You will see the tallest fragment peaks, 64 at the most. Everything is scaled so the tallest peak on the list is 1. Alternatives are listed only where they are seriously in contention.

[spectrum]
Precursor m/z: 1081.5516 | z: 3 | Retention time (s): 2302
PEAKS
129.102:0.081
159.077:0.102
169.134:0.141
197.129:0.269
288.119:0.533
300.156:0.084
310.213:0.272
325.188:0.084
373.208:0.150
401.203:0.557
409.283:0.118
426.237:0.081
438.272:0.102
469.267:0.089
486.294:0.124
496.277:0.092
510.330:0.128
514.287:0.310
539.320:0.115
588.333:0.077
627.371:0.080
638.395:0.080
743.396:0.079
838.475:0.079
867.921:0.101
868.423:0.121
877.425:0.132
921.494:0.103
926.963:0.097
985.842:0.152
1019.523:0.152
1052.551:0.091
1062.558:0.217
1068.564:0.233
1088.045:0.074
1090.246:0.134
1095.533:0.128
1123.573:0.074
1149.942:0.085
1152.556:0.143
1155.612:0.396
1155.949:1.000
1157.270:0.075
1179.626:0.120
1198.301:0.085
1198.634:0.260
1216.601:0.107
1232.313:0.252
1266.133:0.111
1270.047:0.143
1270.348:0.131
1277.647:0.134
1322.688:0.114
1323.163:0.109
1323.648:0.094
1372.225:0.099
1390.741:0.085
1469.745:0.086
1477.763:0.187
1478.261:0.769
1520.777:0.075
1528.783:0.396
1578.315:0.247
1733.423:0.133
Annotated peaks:
1062.558 → y9
1277.647 → y11 +NT
1390.741 → y12 +L
1088.045 → y19 2+
588.333 → b5
921.494 → b8 +YGL
1068.564 → b9 +F
877.425 → b15 2+
926.963 → b16 2+ +V
129.102 → y1-H2O
1152.556 → y20-H2O 2+
868.423 → b15-H2O 2+
Suggested sequence: HISHLYGLFPGTEWDVLNTPEYAEAVRK
Confidence: 0.90
Modified residues: none
Chemical formula: C150H220N38O43
Calculated monoisotopic mass: 3241.6196 Da
Cleavages seen: 7 of 27
Protein's organism: Akkermansia muciniphila
Measured neutral mass: 3241.633 Da
Residues the ladder does not order: H1-L5, Y6-L8, P10-D15, N18-T19, P20-K28
Apparently also in the isolation window: TGEIILTGAPVIVTPDVIVKNPNKDAFIRVYSNGNMYGSR, 4+, precursor 1080.58. Ions: b2 159.077, b3 288.119, b4 401.203, b5 514.287, b6 627.371

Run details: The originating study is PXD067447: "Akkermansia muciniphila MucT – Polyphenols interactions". Organism(s): Akkermansia muciniphila ATCC BAA-835. Sample details: strain: MucT (ATCC BAA-835); material: cells; medium: basal medium; treatment: vehicle control; time: 12 h. The digest was prepared with trypsin. The peptide ions were fragmented by HCD; the mass spectrometer was Orbitrap Exploris 480.